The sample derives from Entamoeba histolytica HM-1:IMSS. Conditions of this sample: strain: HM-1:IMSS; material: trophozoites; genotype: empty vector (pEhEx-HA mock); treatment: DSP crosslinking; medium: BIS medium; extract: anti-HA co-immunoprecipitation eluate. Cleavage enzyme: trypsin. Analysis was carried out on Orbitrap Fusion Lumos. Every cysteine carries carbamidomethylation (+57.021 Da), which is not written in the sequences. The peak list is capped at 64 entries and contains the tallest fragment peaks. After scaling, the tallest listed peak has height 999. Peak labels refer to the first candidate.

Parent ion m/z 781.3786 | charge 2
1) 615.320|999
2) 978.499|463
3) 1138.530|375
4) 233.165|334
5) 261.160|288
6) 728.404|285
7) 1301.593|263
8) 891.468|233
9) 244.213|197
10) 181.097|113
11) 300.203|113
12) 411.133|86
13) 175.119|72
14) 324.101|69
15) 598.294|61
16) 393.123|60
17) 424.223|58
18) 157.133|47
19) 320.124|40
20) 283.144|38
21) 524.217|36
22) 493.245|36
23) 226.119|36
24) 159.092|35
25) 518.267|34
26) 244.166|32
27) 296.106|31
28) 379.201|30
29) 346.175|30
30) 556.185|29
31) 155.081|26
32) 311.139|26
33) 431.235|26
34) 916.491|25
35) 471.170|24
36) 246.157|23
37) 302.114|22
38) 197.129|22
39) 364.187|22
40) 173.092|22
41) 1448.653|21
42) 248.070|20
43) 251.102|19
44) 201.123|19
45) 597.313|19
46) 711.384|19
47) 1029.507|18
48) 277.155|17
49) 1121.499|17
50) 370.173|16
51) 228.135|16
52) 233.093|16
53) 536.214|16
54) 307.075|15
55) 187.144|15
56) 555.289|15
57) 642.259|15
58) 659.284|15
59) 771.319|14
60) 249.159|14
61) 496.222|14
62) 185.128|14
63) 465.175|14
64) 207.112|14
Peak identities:
y1	175.119
y2	246.157
y4	431.235
y5	518.267
y6	615.320
y7	728.404
y8	891.468
y9	978.499
y10	1138.530
y11	1301.593
y12	1448.653
b2	261.160
b3	424.223
y6-H2O	597.313
y6-NH3	598.294
y7-NH3	711.384
y10-NH3	1121.499
a2	233.165
internal SY-H2O	233.093
internal CS	248.070
internal YL-CO	249.159
internal SY	251.102
internal YL	277.155
internal FY-CO	283.144
internal YC-CO	296.106
internal FY	311.139
internal YC	324.101
internal SYL-H2O	346.175
internal SYL	364.187
internal PSGQ	370.173
internal YCS-H2O	393.123
internal YCS	411.133
internal FYC	471.170
internal CSYL	524.217
Sequence: LFYCSYLPSGQAR
Estimated confidence: 0.99
Modified residues: only the fixed ones
Molecular formula: C71H104N18O20S
Theoretical neutral mass: 1560.7395 Da
Precursor error: +2.0 ppm
Explained intensity: 80%
Backbone bonds with an ion: 11 of 12
Protein match: Ubiquitin-activating enzyme, putative (EHI_020270, C4M7T9)
Location: 923-935
Neutral mass: 1560.743 Da
Residues the ladder does not order: G10-Q11